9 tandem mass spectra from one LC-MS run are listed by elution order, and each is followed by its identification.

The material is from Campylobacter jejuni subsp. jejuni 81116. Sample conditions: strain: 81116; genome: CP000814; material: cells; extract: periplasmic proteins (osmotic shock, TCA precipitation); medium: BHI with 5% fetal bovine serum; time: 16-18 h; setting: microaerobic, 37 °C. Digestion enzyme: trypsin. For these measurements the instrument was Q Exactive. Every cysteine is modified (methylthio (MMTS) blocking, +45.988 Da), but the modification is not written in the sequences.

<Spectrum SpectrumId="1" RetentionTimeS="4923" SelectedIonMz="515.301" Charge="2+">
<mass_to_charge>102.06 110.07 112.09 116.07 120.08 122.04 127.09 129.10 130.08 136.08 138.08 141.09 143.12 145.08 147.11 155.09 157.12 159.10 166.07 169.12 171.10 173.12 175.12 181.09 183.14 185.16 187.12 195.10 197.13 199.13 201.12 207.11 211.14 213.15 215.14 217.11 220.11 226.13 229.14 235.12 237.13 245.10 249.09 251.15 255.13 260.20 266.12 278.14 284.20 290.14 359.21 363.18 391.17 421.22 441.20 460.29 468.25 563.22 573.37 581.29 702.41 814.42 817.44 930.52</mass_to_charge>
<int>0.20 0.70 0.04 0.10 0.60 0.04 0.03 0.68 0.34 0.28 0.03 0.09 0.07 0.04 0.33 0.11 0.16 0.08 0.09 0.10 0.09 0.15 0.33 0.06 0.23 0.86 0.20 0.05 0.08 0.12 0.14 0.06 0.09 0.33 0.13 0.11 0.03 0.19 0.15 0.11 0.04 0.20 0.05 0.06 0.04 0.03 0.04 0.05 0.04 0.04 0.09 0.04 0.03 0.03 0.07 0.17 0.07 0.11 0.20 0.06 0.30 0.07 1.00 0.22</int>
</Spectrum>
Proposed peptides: {"VLDELTLAR": "95%"}
Theoretical neutral mass: 1028.5866 Da
Precursor neutral mass: 1028.587 Da
Peak identities:
y1	175.12
y4	460.29
y5	573.37
y6	702.41
y7	817.44
y8	930.52
imm E	102.06
imm R-NH3	112.09

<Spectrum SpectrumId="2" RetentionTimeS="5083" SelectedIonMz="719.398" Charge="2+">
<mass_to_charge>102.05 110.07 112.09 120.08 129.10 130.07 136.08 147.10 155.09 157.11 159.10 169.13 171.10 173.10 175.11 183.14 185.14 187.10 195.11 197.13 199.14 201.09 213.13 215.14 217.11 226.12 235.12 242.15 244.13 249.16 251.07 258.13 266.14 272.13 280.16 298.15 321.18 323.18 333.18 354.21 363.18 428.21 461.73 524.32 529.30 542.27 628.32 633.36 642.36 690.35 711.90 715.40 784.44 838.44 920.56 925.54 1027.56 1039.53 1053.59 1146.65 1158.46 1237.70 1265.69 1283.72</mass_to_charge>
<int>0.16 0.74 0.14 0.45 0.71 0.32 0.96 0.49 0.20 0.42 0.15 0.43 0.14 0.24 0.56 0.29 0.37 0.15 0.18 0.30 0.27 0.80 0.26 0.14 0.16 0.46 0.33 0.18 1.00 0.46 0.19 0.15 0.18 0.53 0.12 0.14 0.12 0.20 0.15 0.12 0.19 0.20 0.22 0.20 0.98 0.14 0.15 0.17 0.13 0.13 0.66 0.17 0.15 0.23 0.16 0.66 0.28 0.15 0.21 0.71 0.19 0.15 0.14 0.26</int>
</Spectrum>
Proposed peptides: {"AEALGAPISVPVGEK": "85%", "other": "15%"}
Theoretical neutral mass: 1436.7875 Da
Precursor neutral mass: 1436.781 Da
Peak identities:
y3	333.18
y5	529.30
y7	715.40
y9	925.54
y11	1053.59
y13	1237.70
b3	272.13
a3	244.13
imm E	102.05

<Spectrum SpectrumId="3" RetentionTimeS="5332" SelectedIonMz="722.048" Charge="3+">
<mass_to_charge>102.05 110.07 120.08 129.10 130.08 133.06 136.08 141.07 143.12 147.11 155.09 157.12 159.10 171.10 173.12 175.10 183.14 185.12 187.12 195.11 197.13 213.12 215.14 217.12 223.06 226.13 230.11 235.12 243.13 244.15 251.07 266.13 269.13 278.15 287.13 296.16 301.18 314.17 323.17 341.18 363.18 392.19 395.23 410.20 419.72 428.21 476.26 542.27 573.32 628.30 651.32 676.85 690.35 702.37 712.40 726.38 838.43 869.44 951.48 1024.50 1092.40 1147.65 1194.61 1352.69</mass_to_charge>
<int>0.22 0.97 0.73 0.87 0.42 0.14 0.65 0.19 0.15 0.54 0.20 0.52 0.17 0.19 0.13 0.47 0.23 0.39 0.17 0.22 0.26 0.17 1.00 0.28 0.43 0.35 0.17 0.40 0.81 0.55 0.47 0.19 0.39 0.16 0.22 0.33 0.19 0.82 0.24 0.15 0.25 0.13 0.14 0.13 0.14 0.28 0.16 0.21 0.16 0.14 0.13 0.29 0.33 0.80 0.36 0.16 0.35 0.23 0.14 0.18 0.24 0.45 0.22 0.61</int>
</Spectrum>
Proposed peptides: {"ELAIGGTAVGTGLNAHPELSEK": "90%"}
Theoretical neutral mass: 2163.1172 Da
Precursor neutral mass: 2163.122 Da
Peak identities:
y1	147.11
y4	476.26
y6	702.37
y9	1024.50
y11	1194.61
y13	1352.69
y13²⁺	676.85
y14²⁺	726.38
y18²⁺	869.44
b2	243.13
b3	314.17
b3-H2O	296.16
a1	102.05
a2	215.14
internal-GGTA	287.13
imm H	110.07

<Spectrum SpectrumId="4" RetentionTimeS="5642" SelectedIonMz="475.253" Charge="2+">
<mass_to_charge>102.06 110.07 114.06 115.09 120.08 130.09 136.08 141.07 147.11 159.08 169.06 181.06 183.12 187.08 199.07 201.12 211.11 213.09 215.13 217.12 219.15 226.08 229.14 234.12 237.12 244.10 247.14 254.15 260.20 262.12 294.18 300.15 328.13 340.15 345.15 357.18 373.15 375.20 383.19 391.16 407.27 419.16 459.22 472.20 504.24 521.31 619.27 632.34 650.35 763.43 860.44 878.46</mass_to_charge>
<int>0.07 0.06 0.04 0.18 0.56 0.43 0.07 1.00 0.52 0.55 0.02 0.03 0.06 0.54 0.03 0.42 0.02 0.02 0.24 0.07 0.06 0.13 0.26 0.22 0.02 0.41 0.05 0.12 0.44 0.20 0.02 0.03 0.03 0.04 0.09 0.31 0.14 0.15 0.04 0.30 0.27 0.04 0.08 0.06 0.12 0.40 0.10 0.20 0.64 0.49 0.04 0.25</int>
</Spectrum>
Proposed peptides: {"ADLENFLK": "99%"}
Theoretical neutral mass: 948.4916 Da
Precursor neutral mass: 948.491 Da
Peak identities:
y1	147.11
y2	260.20
y3	407.27
y4	521.31
y5	650.35
y6	763.43
y7	878.46
b3	300.15
y1-NH3	130.09
y5-H2O	632.34
y7-H2O	860.44
b2-H2O	169.06
a2	159.08
internal-NF-CO	234.12
internal-NF	262.12
internal-LEN	357.18
internal-ENF-H2O	373.15
internal-NFL	375.20
internal-ENF	391.16
internal-DLEN	472.20
internal-LENF	504.24
imm E	102.06
imm F	120.08

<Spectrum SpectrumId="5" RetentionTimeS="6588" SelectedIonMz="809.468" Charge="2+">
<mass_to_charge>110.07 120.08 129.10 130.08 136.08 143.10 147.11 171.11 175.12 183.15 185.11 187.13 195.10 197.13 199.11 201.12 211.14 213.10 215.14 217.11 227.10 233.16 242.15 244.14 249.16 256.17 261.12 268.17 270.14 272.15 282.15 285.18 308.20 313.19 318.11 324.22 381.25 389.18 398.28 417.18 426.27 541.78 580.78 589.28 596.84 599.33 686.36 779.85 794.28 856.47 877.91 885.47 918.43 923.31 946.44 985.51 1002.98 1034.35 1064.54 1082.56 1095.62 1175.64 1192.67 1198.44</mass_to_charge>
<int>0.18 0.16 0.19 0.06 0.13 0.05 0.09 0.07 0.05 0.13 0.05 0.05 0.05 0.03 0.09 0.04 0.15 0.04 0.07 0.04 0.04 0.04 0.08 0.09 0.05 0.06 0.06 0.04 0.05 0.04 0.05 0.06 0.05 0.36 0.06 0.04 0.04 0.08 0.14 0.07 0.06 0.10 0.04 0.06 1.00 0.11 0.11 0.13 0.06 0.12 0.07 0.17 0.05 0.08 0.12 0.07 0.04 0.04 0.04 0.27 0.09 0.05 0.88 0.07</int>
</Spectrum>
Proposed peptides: {"AALGIPPLPLNANQTK": "90%"}
Theoretical neutral mass: 1616.9250 Da
Precursor neutral mass: 1616.921 Da
Peak identities:
y8	885.47
y10	1095.62
y11	1192.67
y11²⁺	596.84
b3	256.17
b4	313.19
b5	426.27
y11-NH3	1175.64
a5	398.28
internal-ALG	242.15
internal-GIP	268.17
internal-IPP	308.20
internal-LGIP	381.25

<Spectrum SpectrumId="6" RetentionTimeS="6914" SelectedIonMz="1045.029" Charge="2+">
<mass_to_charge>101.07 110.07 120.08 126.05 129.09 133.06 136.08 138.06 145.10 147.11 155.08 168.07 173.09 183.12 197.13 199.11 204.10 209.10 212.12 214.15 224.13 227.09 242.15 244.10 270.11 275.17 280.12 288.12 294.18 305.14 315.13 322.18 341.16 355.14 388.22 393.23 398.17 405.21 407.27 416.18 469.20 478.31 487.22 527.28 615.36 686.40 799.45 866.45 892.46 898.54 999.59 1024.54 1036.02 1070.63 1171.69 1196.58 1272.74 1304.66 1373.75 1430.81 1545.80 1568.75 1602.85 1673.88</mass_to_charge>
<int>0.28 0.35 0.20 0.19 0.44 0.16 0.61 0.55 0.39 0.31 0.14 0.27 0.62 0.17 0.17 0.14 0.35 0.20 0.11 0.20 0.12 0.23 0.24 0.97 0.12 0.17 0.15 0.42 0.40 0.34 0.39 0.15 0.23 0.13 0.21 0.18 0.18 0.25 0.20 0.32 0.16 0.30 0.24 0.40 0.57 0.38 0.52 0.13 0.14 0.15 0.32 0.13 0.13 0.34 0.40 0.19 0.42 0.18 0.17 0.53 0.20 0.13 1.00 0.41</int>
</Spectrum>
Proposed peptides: {"TADQAGDGTTTATVLAHAIFK": "99%"}
Theoretical neutral mass: 2088.0487 Da
Precursor neutral mass: 2088.043 Da
Peak identities:
y2	294.18
y3	407.27
y4	478.31
y5	615.36
y6	686.40
y8	898.54
y9	999.59
y10	1070.63
y11	1171.69
y12	1272.74
y13	1373.75
y14	1430.81
y15	1545.80
y16	1602.85
y17	1673.88
b2	173.09
b3	288.12
b4	416.18
b5	487.22
y18-H2O²⁺	892.46
b2-H2O	155.08
b3-H2O	270.11
b4-H2O	398.17
b5-H2O	469.20
a2	145.10
precursor-H2O²⁺	1036.02
internal-LAHA	393.23
imm Q	101.07
imm H	110.07
imm F	120.08

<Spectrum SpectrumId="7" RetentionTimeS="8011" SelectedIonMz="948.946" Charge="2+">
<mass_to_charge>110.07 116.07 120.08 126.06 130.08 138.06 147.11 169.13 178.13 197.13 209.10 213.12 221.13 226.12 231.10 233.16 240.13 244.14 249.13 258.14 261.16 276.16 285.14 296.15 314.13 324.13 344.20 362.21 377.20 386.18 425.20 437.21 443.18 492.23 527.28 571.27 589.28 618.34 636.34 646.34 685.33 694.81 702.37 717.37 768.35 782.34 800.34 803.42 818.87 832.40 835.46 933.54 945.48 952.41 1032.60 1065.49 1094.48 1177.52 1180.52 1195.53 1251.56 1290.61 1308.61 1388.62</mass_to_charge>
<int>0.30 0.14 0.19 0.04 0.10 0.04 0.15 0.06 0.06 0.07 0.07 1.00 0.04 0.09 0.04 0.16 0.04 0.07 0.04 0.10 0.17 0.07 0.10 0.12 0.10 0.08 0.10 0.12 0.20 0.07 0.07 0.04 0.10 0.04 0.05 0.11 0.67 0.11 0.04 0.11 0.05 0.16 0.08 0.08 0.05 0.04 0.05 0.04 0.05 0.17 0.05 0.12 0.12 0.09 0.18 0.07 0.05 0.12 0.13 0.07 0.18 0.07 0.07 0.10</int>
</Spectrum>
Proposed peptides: {"LFTFHADICTLPDTEK": "99%"}
Theoretical neutral mass: 1895.8798 Da
Precursor neutral mass: 1895.877 Da
Peak identities:
y1	147.11
y2	276.16
y3	377.20
y4	492.23
y5	589.28
y6	702.37
y7	803.42
y8	952.41
y9	1065.49
y10	1180.52
y11	1251.56
y12	1388.62
y12²⁺	694.81
y13²⁺	768.35
y14²⁺	818.87
b2	261.16
b3	362.21
b5	646.34
b6	717.37
b7	832.40
b8	945.48
b9	1094.48
b10	1195.53
b11	1308.61
y5-H2O	571.27
b3-H2O	344.20
b10-H2O	1177.52
b11-H2O	1290.61
a2	233.16
a5	618.34
internal-HA	209.10
internal-FH	285.14
internal-PDT	314.13
internal-HAD	324.13
internal-TFH	386.18
internal-HADI	437.21
internal-PDTE	443.18
imm H	110.07
imm F	120.08

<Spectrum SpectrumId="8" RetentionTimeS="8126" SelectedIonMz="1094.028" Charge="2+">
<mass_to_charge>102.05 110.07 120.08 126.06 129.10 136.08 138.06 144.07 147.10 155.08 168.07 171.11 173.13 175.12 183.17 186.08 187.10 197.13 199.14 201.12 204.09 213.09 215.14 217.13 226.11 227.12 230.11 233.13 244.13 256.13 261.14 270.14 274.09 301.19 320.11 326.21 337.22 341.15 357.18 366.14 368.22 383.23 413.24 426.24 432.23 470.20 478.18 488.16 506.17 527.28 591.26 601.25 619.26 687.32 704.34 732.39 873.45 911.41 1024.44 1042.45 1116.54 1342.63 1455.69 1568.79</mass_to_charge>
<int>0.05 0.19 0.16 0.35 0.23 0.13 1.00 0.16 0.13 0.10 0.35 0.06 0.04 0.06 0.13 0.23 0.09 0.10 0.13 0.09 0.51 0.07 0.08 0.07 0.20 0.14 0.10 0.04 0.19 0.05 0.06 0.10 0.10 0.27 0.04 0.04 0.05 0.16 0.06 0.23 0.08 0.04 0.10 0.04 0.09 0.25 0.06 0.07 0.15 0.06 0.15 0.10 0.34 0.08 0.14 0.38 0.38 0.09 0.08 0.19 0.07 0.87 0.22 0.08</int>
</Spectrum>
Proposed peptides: {"CGLGELIIPENEPGSSIMPGK": "90%"}
Theoretical neutral mass: 2186.0421 Da
Precursor neutral mass: 2186.041 Da
Peak identities:
y3	301.19
y4	432.23
y9	873.45
y11	1116.54
y13	1342.63
y14	1455.69
y15	1568.79
b3	320.11
b5	506.17
b6	619.26
b5-H2O	488.16
b6-H2O	601.25
a5	478.18
a6	591.26
internal-PEN	341.15
internal-GLGE	357.18
internal-LGEL	413.24

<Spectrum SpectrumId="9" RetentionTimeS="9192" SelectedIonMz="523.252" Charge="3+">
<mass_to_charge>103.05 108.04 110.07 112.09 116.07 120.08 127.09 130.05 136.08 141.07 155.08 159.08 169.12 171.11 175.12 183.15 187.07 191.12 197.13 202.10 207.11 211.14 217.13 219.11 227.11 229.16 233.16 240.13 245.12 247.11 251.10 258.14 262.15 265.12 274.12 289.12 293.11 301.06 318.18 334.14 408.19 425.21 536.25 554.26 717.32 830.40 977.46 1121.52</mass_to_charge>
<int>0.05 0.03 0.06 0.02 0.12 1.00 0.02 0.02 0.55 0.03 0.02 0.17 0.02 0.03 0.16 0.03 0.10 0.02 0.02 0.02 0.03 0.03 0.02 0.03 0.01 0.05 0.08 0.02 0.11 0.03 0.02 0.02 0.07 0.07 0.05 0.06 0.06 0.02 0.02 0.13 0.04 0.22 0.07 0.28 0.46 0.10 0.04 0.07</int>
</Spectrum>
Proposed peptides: {"DAFLGSFLYEYSR": "99%"}
Theoretical neutral mass: 1566.7355 Da
Precursor neutral mass: 1566.734 Da
Peak identities:
y1	175.12
y2	262.15
y3	425.21
y4	554.26
y5	717.32
y6	830.40
y9	1121.52
b2	187.07
b3	334.14
y3-NH3	408.19
y4-H2O	536.25
a2	159.08
internal-LG	171.11
internal-AF-CO	191.12
internal-AF	219.11
internal-LGS-H2O	240.13
internal-YS	251.10
internal-LGS	258.14
internal-YE-CO	265.12
internal-YE	293.11
internal-FLG	318.18
imm R-NH3	112.09
imm F	120.08
imm Y	136.08